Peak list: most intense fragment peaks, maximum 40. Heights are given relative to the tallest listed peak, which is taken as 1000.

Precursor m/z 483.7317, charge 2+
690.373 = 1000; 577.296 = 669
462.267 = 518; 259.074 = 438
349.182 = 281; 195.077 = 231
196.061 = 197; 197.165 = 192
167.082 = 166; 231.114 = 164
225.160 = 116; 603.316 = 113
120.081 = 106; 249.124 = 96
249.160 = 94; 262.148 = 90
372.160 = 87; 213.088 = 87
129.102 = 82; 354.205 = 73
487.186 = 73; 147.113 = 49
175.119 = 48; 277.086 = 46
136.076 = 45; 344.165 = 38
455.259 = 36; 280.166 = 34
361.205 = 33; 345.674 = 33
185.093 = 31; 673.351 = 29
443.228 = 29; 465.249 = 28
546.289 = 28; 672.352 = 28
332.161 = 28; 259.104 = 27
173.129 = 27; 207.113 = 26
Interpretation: EM[Oxidation]LDLSSR
ID confidence: 99%
Elemental formula: C38H67N11O16S
Calculated monoisotopic mass: 965.4488 Da
Intensity explained: 62%
Cleavages seen: 6 of 7
Organism: Trichoplusia ni
Residues the ladder does not order: E1-M2
Marked peaks: 175.119 y1, 213.088 b2-CH4SO, 259.074 b2-H2O, 262.148 y2, 277.086 b2, 332.161 y3-NH3, 349.182 y3, 372.160 b3-H2O, 462.267 y4, 487.186 b4-H2O, 577.296 y5, 673.351 y6-NH3, 690.373 y6

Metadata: The study covers Spodoptera frugiperda and Trichoplusia ni. Conditions of this sample: strain: High Five; material: cells; extract: tryptic peptides, high pH reversed-phase prefractionated; method: MaxQuant Andromeda peak list, HCD FTMS. Proteins were digested with trypsin. The software merged each recognised isotope cluster into one peak at charge 1.